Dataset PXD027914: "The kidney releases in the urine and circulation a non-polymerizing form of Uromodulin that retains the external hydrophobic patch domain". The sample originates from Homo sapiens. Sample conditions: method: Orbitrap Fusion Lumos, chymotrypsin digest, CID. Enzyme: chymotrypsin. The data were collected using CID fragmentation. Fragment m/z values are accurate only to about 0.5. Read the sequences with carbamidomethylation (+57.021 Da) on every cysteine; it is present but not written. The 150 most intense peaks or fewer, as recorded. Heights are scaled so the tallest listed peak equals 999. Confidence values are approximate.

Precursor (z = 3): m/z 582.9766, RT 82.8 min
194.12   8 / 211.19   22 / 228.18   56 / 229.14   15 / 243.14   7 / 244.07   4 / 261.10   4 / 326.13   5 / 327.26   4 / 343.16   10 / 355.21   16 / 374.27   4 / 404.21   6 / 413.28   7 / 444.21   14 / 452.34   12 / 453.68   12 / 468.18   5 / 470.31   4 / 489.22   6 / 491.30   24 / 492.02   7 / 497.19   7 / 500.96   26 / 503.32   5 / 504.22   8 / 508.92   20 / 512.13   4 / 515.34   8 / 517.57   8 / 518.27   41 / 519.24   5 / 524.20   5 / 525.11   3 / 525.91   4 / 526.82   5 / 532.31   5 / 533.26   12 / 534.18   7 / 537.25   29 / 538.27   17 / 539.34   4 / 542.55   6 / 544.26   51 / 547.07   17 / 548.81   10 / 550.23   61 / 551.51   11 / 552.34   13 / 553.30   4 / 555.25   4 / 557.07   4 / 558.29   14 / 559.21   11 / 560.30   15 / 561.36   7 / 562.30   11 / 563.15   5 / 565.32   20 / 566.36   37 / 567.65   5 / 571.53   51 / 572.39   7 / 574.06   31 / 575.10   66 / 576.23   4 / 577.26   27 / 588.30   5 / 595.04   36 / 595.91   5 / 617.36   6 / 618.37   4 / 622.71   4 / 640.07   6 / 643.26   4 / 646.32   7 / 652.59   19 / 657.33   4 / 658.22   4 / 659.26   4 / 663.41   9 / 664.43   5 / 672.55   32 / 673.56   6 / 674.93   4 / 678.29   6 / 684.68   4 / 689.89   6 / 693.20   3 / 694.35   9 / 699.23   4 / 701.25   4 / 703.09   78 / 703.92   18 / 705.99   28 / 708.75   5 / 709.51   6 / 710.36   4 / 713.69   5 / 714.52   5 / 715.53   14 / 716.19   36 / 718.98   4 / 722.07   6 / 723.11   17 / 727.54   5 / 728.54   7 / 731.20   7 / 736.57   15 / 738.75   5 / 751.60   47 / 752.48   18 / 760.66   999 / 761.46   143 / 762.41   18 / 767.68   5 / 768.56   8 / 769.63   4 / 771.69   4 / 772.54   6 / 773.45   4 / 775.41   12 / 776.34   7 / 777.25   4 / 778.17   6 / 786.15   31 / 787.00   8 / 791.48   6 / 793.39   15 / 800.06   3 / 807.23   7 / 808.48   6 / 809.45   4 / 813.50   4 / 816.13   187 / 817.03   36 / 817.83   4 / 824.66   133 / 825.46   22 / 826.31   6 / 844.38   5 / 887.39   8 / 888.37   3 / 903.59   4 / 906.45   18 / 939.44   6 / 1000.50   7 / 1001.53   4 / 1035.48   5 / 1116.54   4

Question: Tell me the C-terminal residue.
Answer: G, that is, glycine.

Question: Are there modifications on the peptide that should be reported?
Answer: No, nothing to report.

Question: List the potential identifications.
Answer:
1. VQDTDTALKELEKVTG (confidence 99%)

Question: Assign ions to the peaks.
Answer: 211.19 b2-NH3, 228.18 b2, 508.92 y9(2+), 550.23 y15(3+), 577.26 parent-H2O(3+), 595.04 y11(2+), 672.55 b12(2+), 703.09 y13(2+), 760.66 y14(2+), 786.15 b14(2+), 824.66 y15(2+)